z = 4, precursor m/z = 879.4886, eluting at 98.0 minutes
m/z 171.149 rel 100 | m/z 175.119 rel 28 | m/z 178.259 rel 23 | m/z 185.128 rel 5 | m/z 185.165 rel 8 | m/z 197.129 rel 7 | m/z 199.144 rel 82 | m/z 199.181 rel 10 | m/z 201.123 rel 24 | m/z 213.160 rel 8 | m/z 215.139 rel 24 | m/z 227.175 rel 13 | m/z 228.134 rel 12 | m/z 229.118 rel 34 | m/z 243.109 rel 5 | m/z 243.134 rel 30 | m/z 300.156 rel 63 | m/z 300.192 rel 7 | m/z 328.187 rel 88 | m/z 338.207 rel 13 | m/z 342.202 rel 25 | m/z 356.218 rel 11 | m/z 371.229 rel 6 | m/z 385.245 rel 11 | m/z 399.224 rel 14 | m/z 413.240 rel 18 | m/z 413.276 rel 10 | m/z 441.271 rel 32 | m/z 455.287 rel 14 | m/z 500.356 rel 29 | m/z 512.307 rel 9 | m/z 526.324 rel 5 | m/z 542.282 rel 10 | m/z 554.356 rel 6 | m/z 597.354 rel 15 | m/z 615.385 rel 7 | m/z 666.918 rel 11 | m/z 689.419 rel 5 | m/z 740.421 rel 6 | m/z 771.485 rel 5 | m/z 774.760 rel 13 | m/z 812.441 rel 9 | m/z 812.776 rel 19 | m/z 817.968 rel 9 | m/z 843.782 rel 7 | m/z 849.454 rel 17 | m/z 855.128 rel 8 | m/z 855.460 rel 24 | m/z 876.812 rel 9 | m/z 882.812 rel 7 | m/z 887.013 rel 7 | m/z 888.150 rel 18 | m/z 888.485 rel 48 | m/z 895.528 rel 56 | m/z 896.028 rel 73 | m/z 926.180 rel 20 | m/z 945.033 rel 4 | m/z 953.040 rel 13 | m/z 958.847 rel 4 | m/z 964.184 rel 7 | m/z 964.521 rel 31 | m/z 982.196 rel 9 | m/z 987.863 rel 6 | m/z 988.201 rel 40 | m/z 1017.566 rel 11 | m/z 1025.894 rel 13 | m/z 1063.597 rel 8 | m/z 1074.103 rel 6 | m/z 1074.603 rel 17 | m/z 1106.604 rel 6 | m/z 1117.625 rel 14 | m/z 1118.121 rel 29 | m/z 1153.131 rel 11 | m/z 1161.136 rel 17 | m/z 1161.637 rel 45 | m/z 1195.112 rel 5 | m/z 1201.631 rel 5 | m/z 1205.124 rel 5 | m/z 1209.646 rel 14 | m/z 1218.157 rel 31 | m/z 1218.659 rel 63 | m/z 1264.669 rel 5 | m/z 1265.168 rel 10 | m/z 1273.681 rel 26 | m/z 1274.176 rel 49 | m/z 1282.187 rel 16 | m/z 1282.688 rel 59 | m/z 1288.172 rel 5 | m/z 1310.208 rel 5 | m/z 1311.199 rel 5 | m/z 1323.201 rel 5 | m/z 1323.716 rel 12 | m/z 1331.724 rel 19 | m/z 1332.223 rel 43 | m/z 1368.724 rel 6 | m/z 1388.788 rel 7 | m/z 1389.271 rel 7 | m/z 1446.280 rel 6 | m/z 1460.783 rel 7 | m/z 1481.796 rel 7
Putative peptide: VVELLADIVQNSSLEDSQIEK[+304.2071]ERDVILR (prob. 0.99)
Modifications: a TMTpro tag on K21
Formula: C146[13C]7H261N39[15N]2O52
Precursor mass error: +1.1 ppm
Source protein: Cytochrome b-c1 complex subunit 1, mitochondrial (Uqcrc1, Q9CZ13)
Position in protein: 143-170
Observed mass: 3513.925 Da
Interpreted peaks: 175.119 y(1), 500.356 y(4), 615.385 y(5), 771.485 y(6), 666.918 y(8)^2, 895.528 y(12)^2, 597.354 y(12)^3, 953.040 y(13)^2, 1017.566 y(14)^2, 1074.103 y(15)^2, 1117.625 y(16)^2, 1161.136 y(17)^2, 1218.157 y(18)^2, 812.441 y(18)^3, 1282.187 y(19)^2, 855.128 y(19)^3, 1331.724 y(20)^2, 888.150 y(20)^3, 964.184 y(22)^3, 987.863 y(23)^3, 199.144 b(2), 328.187 b(3), 441.271 b(4), 554.356 b(5), 740.421 b(7), 887.013 y(12)-17^2, 1209.646 y(18)-17^2, 1273.681 y(19)-17^2, 1323.201 y(20)-17^2, 1063.597 b(10)-17, 1264.669 b(12)-17, 171.149 a(2), 300.192 a(3), 413.276 a(4), 300.156 LAD internal, 338.207 ELL-18 internal, 342.202 VEL internal, 356.218 ELL internal, 399.224 ADIV internal, 413.240 LLAD internal, 455.287 VELL internal, 812.776 y(18)^3 13C, 855.460 y(19)^3 13C, 888.485 y(20)^3 13C, 896.028 y(12)^2 13C, 1118.121 y(16)^2 13C, 1161.637 y(17)^2 13C, 1218.659 y(18)^2 13C, 1274.176 y(19)-17^2 13C, 1332.223 y(20)^2 13C

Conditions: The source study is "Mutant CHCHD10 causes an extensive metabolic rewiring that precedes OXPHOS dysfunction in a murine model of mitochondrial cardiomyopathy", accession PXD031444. Taxon: Mus musculus. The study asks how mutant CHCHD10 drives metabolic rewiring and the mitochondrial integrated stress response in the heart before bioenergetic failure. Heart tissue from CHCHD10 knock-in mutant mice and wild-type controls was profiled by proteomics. The sample: material: heart. Proteins were subjected to digestion with trypsin. Run on Orbitrap Fusion Lumos, fragmented with HCD.